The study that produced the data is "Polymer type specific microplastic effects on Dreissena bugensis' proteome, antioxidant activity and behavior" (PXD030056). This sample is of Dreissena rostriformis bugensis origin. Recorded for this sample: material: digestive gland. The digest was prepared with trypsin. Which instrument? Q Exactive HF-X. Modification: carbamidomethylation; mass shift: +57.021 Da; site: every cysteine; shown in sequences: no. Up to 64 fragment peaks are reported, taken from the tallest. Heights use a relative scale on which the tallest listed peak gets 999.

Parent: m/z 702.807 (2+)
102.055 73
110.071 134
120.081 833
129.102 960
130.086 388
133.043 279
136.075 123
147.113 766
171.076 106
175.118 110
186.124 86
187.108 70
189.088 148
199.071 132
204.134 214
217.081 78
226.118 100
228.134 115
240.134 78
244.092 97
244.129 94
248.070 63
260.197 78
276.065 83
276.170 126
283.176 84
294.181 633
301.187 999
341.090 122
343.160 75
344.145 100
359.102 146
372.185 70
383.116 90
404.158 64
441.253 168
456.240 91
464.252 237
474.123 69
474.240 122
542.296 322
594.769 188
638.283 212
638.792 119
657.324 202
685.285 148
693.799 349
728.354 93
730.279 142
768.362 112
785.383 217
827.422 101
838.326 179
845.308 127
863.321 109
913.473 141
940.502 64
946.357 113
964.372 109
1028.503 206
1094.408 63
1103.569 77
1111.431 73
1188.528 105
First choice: no confident match